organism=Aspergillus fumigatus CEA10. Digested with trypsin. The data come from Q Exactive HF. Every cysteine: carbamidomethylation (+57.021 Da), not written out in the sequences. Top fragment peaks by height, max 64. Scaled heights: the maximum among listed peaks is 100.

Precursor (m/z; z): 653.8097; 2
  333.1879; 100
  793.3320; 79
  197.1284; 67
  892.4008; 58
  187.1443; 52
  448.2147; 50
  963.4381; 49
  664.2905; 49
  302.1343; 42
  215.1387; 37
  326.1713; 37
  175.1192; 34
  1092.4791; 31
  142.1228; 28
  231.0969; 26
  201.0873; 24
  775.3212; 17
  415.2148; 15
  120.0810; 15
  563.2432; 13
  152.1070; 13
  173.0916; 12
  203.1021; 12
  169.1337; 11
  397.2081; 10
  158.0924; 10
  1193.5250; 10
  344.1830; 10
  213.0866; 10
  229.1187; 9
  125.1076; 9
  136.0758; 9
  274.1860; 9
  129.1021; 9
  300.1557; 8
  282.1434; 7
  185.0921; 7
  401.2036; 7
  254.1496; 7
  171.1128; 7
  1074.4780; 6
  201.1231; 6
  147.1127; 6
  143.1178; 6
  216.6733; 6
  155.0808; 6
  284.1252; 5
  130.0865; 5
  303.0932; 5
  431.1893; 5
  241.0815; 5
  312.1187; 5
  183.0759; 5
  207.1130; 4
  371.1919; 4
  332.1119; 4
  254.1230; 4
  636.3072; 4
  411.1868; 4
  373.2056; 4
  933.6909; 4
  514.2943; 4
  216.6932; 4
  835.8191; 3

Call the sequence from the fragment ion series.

The precursor's neutral mass is 1305.605 Da, given m/z 653.8097 and charge 2+.

Start at 19.018 (water plus a proton) and follow the y series from the C-terminus:
y1 175.1192: +156.1014 = R
y3 333.1879: +158.0687 = a gap that fits A + S, or G + T (order open)
y4 448.2147: +115.0268 = D
y5 563.2432: +115.0285 = D
y6 664.2905: +101.0473 = T
y7 793.3320: +129.0415 = E
y8 892.4008: +99.0688 = V
y9 963.4381: +71.0373 = A
y10 1092.4791: +129.0410 = E
y11 1193.5250: +101.0459 = T
MH+ - last y ion: 113.09 = L/I

For the b series, read from the N-terminus and start from a proton (1.007):
b2 215.1387: +214.1314 = a gap that fits L/I + T (order open)
b3 344.1830: +129.0443 = E
b4 415.2148: +71.0318 = A

What the steps support is LTEAVETDD[gap 158.0687]R; they leave the rest open. I and L are not distinguished.

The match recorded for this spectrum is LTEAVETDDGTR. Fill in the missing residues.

GT weighs 158.069, for the gap of 158.0687.
Calculated mass 1305.605 Da; observed 1305.605 Da.

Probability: 99%
Ion assignments: internal AV-CO = 143.1178 | y1-NH3 = 158.0924 | internal AV = 171.1128 | internal EA-CO = 173.0916 | y1 = 175.1192 | internal EA-H2O = 183.0759 | a2 = 187.1443 | b2-H2O = 197.1284 | internal EA = 201.0873 | internal VE-CO = 201.1231 | internal TE-CO = 203.1021 | internal TE-H2O = 213.0866 | b2 = 215.1387 | internal VE = 229.1187 | internal TE = 231.0969 | internal EAV-H2O = 282.1434 | internal TEA-H2O = 284.1252 | internal EAV = 300.1557 | internal TEA = 302.1343 | b3-H2O = 326.1713 | y3 = 333.1879 | b3 = 344.1830 | b4-H2O = 397.2081 | internal TEAV = 401.2036 | b4 = 415.2148 | y4-NH3 = 431.1893 | y4 = 448.2147 | y5 = 563.2432 | y6 = 664.2905 | y7-H2O = 775.3212 | y7 = 793.3320 | y8 = 892.4008 | y9 = 963.4381 | y10-H2O = 1074.4780 | y10 = 1092.4791 | y11 = 1193.5250